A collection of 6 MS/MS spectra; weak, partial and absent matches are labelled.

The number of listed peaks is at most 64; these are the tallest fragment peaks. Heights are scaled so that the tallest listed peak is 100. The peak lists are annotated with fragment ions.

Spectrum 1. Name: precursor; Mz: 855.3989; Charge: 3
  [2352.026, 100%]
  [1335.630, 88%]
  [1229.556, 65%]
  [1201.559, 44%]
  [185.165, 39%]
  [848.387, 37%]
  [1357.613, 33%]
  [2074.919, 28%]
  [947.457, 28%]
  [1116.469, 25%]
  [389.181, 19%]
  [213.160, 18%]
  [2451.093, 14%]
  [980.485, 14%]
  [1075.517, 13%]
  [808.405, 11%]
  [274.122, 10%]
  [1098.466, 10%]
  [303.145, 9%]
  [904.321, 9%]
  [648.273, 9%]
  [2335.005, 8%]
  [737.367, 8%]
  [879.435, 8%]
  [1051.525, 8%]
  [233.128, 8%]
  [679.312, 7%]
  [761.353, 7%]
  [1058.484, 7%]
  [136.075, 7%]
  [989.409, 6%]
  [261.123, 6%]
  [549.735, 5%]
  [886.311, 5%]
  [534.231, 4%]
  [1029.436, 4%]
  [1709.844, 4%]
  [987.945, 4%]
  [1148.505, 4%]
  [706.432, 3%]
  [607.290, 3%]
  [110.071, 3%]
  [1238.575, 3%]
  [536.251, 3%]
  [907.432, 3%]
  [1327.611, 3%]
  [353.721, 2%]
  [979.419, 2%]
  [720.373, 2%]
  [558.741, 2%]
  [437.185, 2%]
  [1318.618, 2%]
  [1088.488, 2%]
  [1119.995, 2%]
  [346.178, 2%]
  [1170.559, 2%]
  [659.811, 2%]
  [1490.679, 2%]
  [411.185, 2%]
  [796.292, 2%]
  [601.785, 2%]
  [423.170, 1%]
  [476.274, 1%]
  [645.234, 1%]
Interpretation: unidentified

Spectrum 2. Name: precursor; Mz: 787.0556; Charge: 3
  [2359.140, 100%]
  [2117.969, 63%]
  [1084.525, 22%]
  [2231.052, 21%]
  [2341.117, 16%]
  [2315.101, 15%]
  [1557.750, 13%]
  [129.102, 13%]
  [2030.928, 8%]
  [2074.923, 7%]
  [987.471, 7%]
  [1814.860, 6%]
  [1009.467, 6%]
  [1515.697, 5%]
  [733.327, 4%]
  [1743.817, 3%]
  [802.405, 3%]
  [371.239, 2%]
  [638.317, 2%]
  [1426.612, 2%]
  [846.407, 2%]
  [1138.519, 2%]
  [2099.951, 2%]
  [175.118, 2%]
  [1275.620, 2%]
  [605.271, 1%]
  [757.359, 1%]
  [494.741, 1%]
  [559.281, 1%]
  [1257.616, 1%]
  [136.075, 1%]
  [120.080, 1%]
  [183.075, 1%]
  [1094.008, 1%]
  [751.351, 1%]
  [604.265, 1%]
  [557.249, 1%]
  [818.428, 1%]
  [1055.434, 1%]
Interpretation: no peptide assigned

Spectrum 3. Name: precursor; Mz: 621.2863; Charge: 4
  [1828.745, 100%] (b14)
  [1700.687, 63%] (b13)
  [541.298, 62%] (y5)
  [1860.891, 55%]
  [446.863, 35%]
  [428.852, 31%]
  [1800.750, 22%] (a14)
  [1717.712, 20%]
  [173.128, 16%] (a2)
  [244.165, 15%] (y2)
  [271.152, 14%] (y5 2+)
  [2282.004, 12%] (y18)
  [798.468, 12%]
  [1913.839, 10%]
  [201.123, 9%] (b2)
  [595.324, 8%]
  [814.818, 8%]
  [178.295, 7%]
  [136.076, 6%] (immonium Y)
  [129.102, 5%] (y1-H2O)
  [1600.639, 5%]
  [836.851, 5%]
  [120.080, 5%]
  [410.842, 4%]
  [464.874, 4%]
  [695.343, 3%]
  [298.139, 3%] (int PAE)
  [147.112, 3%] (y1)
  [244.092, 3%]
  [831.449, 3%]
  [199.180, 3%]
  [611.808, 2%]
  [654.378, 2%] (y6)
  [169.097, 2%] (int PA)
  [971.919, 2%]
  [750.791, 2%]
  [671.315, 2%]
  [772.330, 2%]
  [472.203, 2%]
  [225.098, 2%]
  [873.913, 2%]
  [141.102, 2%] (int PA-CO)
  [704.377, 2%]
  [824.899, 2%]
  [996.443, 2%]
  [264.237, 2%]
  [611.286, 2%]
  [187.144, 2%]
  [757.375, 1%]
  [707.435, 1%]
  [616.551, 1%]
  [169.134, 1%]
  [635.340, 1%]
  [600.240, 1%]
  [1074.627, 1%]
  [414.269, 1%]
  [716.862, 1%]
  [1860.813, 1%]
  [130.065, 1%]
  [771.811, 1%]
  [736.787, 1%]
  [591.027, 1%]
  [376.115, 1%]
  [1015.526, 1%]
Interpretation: TVYQYQYTNWSVEQLPAEPK with a calcium ion in place of two protons (+37.947 Da); the site is not settled, low, 40%

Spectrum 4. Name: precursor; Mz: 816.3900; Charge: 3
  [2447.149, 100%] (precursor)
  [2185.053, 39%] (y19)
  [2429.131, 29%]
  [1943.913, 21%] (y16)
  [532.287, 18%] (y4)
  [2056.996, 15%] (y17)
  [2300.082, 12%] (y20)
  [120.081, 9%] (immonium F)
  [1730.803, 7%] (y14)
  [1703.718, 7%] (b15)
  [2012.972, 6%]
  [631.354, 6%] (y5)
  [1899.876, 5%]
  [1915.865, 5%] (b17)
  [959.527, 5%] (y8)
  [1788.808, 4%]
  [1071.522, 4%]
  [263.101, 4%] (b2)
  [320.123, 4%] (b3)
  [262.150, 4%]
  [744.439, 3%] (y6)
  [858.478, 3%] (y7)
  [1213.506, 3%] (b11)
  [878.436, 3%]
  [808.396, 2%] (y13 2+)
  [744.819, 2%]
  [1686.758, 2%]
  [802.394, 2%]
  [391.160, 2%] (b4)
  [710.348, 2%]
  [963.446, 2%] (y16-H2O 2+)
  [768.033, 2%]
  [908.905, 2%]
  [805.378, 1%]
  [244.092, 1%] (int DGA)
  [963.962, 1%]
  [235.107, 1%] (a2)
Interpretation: FDGALNVDLTEFQTNLVPYPR + a calcium ion in place of two protons (+37.947 Da) (site open), high, 90%

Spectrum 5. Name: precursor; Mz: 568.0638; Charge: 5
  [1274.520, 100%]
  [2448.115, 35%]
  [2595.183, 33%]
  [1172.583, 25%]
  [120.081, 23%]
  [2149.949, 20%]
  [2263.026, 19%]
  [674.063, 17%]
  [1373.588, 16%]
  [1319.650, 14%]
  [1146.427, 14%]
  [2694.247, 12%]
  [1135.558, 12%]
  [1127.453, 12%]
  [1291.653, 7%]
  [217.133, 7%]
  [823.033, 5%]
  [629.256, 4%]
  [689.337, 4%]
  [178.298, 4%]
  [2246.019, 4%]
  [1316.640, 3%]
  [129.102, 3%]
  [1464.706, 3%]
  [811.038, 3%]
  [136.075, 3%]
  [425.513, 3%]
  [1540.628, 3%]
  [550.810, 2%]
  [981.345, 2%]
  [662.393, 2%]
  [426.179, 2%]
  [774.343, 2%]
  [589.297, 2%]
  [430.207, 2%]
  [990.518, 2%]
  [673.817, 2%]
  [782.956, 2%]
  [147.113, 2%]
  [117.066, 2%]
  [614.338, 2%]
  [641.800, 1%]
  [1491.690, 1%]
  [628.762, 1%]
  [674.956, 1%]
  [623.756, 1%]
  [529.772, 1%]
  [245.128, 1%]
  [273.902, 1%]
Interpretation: not identified

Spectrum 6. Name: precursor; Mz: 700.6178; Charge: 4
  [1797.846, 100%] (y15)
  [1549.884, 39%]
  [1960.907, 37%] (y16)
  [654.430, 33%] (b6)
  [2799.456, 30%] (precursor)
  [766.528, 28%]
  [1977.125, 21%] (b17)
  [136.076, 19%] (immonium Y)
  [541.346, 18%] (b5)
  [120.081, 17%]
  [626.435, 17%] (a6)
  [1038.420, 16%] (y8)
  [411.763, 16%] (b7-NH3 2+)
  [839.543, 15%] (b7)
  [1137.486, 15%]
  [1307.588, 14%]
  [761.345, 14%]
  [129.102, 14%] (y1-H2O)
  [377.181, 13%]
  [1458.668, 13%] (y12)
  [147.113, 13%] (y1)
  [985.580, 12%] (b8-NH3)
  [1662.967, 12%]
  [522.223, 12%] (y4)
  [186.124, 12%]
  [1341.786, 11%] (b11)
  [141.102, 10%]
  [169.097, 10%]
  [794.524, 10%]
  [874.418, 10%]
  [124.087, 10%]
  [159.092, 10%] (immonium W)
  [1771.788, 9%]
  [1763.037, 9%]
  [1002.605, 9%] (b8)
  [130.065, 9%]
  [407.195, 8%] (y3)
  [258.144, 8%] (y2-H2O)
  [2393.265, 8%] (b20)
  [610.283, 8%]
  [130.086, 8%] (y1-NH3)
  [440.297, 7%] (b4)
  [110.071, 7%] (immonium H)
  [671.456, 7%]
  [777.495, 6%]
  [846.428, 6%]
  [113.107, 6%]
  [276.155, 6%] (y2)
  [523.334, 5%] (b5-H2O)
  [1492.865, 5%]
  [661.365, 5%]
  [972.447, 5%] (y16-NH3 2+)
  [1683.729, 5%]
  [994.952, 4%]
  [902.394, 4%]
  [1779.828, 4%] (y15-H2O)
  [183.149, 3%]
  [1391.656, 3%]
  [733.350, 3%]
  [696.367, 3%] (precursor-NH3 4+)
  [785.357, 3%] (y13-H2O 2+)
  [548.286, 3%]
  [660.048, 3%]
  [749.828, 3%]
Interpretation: RGILTLK(+57.02)YPIEHGIITNWDDMEK, high, 90%
Mods: carbamidomethylation on K7 | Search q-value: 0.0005 | Order not fixed by the main ion series: R1-L4, P9-E11, H12-I15, T16-N17, W18-D19

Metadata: Sample: Homo sapiens. Affinity purification-mass spectrometry of Twin-Strep-tagged PD-1 expressed in Jurkat T cells to define the PD-1 interactome after contact with Raji B cells, with or without PD-L1 and the superantigen SEE. Cells were lysed before or 2 and 5 min after contact, with untagged PD-1 Jurkat cells as specificity controls, in three biological replicates. The runs here are peak lists from data-dependent runs used for spectral library building. Proteins were digested with trypsin. Instrument: Orbitrap Fusion Lumos. These are deconvoluted peaks, so an ion of higher charge, the precursor included, can appear at its 1+ m/z.